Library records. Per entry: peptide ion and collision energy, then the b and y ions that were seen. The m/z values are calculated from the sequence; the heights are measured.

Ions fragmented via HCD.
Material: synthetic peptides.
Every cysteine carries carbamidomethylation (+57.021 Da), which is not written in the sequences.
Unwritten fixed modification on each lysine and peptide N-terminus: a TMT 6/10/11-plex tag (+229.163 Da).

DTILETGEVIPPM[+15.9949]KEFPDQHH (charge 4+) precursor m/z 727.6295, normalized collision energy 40
1187.636 (Intensität 12) [b9],
1186.645 (Intensität 1) [b17²⁺],
1088.567 (Intensität 50) [b8],
959.525 (Intensität 18) [b7],
902.503 (Intensität 14) [b6],
804.396 (Intensität 19) [y11²⁺],
801.456 (Intensität 59) [b5],
780.342 (Intensität 4) [y6],
755.869 (Intensität 6) [y10²⁺],
707.343 (Intensität 1) [y9²⁺],
672.413 (Intensität 77) [b4],
633.825 (Intensität 2) [y8²⁺],
633.274 (Intensität 13) [y5],
559.329 (Intensität 100) [b3],
536.599 (Intensität 6) [y11³⁺],
504.249 (Intensität 2) [y10³⁺],
446.245 (Intensität 43) [b2],
421.194 (Intensität 9) [y3],
345.197 (Intensität 17) [b1],
293.136 (Intensität 12) [y2],
156.077 (Intensität 89) [y1]

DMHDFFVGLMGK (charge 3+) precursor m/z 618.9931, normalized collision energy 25
1178.550 (Intensität 3) [b8],
1022.460 (Intensität 5) [b6],
980.580 (Intensität 4) [y7],
875.392 (Intensität 4) [b5],
833.512 (Intensität 17) [y6],
734.443 (Intensität 69) [y5],
728.323 (Intensität 4) [b4],
711.841 (Intensität 6) [b10²⁺],
677.422 (Intensität 15) [y4],
646.321 (Intensität 40) [b9²⁺],
589.779 (Intensität 100) [b8²⁺],
564.338 (Intensität 51) [y3],
561.268 (Intensität 31) [b7²⁺],
511.734 (Intensität 76) [b6²⁺],
438.200 (Intensität 52) [b5²⁺],
433.297 (Intensität 57) [y2],
417.259 (Intensität 4) [y6²⁺],
376.276 (Intensität 16) [y1],
364.665 (Intensität 20) [b4²⁺],
282.672 (Intensität 4) [y3²⁺]

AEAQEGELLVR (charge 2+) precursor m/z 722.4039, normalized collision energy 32
1269.689 (Intensität 35) [b10],
1170.620 (Intensität 47) [b9],
1143.600 (Intensität 43) [y10],
1057.536 (Intensität 59) [b8],
1014.558 (Intensität 53) [y9],
944.452 (Intensität 100) [b7],
943.521 (Intensität 18) [y8],
758.388 (Intensität 47) [b5],
686.420 (Intensität 49) [y6],
629.346 (Intensität 28) [b4],
501.287 (Intensität 22) [b3],
500.355 (Intensität 47) [y4],
430.250 (Intensität 48) [b2],
387.271 (Intensität 7) [y3],
301.207 (Intensität 35) [b1],
274.187 (Intensität 9) [y2],
175.119 (Intensität 80) [y1]

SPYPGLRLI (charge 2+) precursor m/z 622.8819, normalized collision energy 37
928.561 (Intensität 58) [y8],
844.477 (Intensität 12) [b6],
831.509 (Intensität 4) [y7],
731.393 (Intensität 23) [b5],
668.445 (Intensität 31) [y6],
577.318 (Intensität 65) [b3],
557.335 (Intensität 12) [b8²⁺],
500.793 (Intensität 65) [b7²⁺],
401.287 (Intensität 4) [y3],
317.202 (Intensität 100) [b1],
245.186 (Intensität 12) [y2]

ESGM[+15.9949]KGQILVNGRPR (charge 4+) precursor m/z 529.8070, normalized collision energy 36
811.490 (Intensität 25) [y7],
709.908 (Intensität 25) [b9²⁺],
698.406 (Intensität 58) [y6],
653.365 (Intensität 75) [b8²⁺],
599.337 (Intensität 58) [y5],
596.823 (Intensität 100) [b7²⁺],
586.672 (Intensität 8) [y14³⁺],
555.331 (Intensität 17) [y10²⁺],
532.794 (Intensität 25) [b6²⁺],
504.283 (Intensität 42) [b5²⁺],
503.266 (Intensität 25) [b3],
489.642 (Intensität 17) [y11³⁺],
485.294 (Intensität 17) [y4],
406.248 (Intensität 17) [y7²⁺],
359.213 (Intensität 17) [b1],
349.706 (Intensität 25) [y6²⁺],
300.172 (Intensität 8) [y5²⁺],
272.172 (Intensität 25) [y2],
243.151 (Intensität 8) [y4²⁺],
175.119 (Intensität 42) [y1]

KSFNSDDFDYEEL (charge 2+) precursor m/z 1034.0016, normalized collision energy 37
1514.753 (Intensität 5) [b9],
1252.657 (Intensität 7) [b7],
1137.630 (Intensität 3) [b6],
968.454 (Intensität 2) [b12²⁺],
935.571 (Intensität 4) [b4],
903.933 (Intensität 6) [b11²⁺],
839.412 (Intensität 7) [b10²⁺],
821.529 (Intensität 2) [b3],
757.880 (Intensität 100) [b9²⁺],
700.367 (Intensität 9) [b8²⁺],
674.460 (Intensität 2) [b2],
626.832 (Intensität 65) [b7²⁺],
587.428 (Intensität 9) [b1],
569.319 (Intensität 29) [b6²⁺],
261.145 (Intensität 1) [y2],
132.102 (Intensität 5) [y1]

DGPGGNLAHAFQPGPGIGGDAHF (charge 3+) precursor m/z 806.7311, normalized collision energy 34
1299.612 (Intensität 1) [y13],
1266.643 (Intensität 2) [b11],
1119.574 (Intensität 3) [b10],
1058.524 (Intensität 2) [b21²⁺],
1048.537 (Intensität 5) [b9],
1024.485 (Intensität 25) [y11],
1023.006 (Intensität 3) [b20²⁺],
927.432 (Intensität 6) [y10],
911.478 (Intensität 54) [b8],
870.410 (Intensität 10) [y9],
851.929 (Intensität 3) [b16²⁺],
840.441 (Intensität 21) [b7],
774.891 (Intensität 4) [b14²⁺],
773.358 (Intensität 3) [y8],
754.357 (Intensität 1) [y15²⁺],
727.357 (Intensität 33) [b6],
716.336 (Intensität 2) [y7],
697.854 (Intensität 19) [b12²⁺],
633.825 (Intensität 18) [b11²⁺],
613.314 (Intensität 5) [b5],
603.252 (Intensität 16) [y6],
560.291 (Intensität 63) [b10²⁺],
556.293 (Intensität 4) [b4],
546.231 (Intensität 3) [y5],
524.772 (Intensität 100) [b9²⁺],
512.746 (Intensität 3) [y11²⁺],
489.209 (Intensität 2) [y4],
435.709 (Intensität 3) [y9²⁺],
402.219 (Intensität 7) [b2],
374.182 (Intensität 15) [y3],
345.197 (Intensität 18) [b1],
303.145 (Intensität 43) [y2]

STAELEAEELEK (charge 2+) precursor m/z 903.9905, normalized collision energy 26
1490.779 (Intensität 23) [y11],
1431.705 (Intensität 56) [b11],
1389.731 (Intensität 19) [y10],
1318.694 (Intensität 29) [y9],
1302.663 (Intensität 30) [b10],
1076.567 (Intensität 59) [y7],
1060.536 (Intensität 53) [b8],
947.525 (Intensität 88) [y6],
931.493 (Intensität 45) [b7],
876.488 (Intensität 43) [y5],
860.456 (Intensität 96) [b6],
747.445 (Intensität 53) [y4],
731.414 (Intensität 58) [b5],
618.402 (Intensität 28) [y3],
505.318 (Intensität 44) [y2],
489.287 (Intensität 38) [b3],
418.250 (Intensität 27) [b2],
376.276 (Intensität 100) [y1],
317.202 (Intensität 36) [b1]

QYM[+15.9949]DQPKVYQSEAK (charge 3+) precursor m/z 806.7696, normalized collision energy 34
1053.578 (Intensität 11) [y7],
1031.040 (Intensität 8) [y13²⁺],
1022.017 (Intensität 3) [b13²⁺],
986.498 (Intensität 6) [b12²⁺],
954.509 (Intensität 44) [y6],
949.508 (Intensität 3) [y12²⁺],
911.413 (Intensität 8) [b5],
878.461 (Intensität 8) [b10²⁺],
875.991 (Intensität 11) [y11²⁺],
818.477 (Intensität 100) [y10²⁺],
814.431 (Intensität 11) [b9²⁺],
791.446 (Intensität 25) [y5],
783.354 (Intensität 36) [b4],
754.448 (Intensität 61) [y9²⁺],
732.900 (Intensität 25) [b8²⁺],
705.922 (Intensität 3) [y8²⁺],
683.365 (Intensität 25) [b7²⁺],
668.328 (Intensität 3) [b3],
663.387 (Intensität 36) [y4],
576.355 (Intensität 14) [y3],
521.292 (Intensität 22) [b2],
447.313 (Intensität 36) [y2],
376.276 (Intensität 31) [y1],
358.229 (Intensität 56) [b1]

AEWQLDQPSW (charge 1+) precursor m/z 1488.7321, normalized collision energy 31
1284.642 (Intensität 4) [b9],
1197.610 (Intensität 3) [b8],
1100.557 (Intensität 52) [b7],
972.499 (Intensität 100) [b6],
857.472 (Intensität 20) [b5],
744.388 (Intensität 48) [b4],
616.329 (Intensität 19) [b3],
430.250 (Intensität 21) [b2],
389.182 (Intensität 3) [y3],
301.207 (Intensität 7) [b1],
292.129 (Intensität 2) [y2]

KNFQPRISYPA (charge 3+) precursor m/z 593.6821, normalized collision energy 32
1192.611 (Intensität 4) [y10],
1078.568 (Intensität 4) [y9],
976.598 (Intensität 3) [b4],
931.500 (Intensität 5) [y8],
848.539 (Intensität 2) [b3],
803.441 (Intensität 23) [y7],
796.969 (Intensität 49) [b9²⁺],
715.438 (Intensität 24) [b8²⁺],
615.380 (Intensität 5) [b6²⁺],
488.803 (Intensität 37) [b4²⁺],
424.773 (Intensität 13) [b3²⁺],
351.239 (Intensität 11) [b2²⁺],
350.171 (Intensität 5) [y3],
294.218 (Intensität 12) [b1²⁺],
187.108 (Intensität 100) [y2]

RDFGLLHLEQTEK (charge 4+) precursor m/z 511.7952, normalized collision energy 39
931.556 (Intensität 22) [b6],
863.467 (Intensität 6) [y5],
818.472 (Intensität 10) [b5],
734.425 (Intensität 13) [y4],
719.904 (Intensität 2) [b10²⁺],
705.388 (Intensität 1) [b4],
655.875 (Intensität 10) [b9²⁺],
606.366 (Intensität 37) [y3],
591.353 (Intensität 9) [b8²⁺],
534.811 (Intensität 100) [b7²⁺],
505.318 (Intensität 38) [y2],
501.298 (Intensität 3) [b2],
480.272 (Intensität 6) [b10³⁺],
466.282 (Intensität 96) [b6²⁺],
437.585 (Intensität 13) [b9³⁺],
409.740 (Intensität 21) [b5²⁺],
394.571 (Intensität 3) [b8³⁺],
386.271 (Intensität 2) [b1],
376.276 (Intensität 49) [y1],
356.877 (Intensität 19) [b7³⁺],
353.198 (Intensität 3) [b4²⁺],
303.687 (Intensität 1) [y3²⁺],
251.153 (Intensität 12) [b2²⁺],
193.639 (Intensität 1) [b1²⁺]